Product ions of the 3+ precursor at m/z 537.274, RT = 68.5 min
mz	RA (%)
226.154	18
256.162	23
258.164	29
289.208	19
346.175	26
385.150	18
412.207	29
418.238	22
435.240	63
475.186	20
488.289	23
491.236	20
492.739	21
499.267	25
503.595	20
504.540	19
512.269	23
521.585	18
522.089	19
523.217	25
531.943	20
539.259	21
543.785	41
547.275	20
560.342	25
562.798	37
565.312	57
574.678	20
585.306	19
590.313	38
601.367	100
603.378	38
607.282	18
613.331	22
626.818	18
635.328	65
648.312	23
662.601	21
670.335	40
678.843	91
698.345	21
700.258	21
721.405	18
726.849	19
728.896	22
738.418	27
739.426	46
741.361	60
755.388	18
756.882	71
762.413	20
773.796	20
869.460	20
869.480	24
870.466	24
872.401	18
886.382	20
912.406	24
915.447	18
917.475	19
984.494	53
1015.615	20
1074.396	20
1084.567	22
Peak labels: y4 at 488.289, y5 at 601.367, y6 at 738.418, y7 at 869.460, y7(2+) at 435.240, y8 at 984.494, y10(2+) at 635.328, y11(2+) at 678.843, y13(2+) at 756.882, b7 at 741.361, b8 at 872.401, y6-NH3 at 721.405, y10-NH3(2+) at 626.818, y11-NH3(2+) at 670.335, a3 at 226.154
Peptide call: PGVSWVDMHLLAER, 99%
Modifications: none
Monoisotopic mass: 1608.8082 Da
Backbone bonds with an ion: 8 of 13
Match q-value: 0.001
Precursor neutral mass: 1608.800 Da
Order not shown by the fragments: G2-V3, W5-V6, L11-R14

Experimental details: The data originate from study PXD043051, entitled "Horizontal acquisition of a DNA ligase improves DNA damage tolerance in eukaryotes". The sample analysed here came from Adineta vaga. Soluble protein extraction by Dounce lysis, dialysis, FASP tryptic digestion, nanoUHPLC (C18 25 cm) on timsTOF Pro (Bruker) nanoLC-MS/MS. Sample conditions: material: whole animal soluble protein extract. Proteins were cut into peptides with trypsin. Instrument = timsTOF Pro.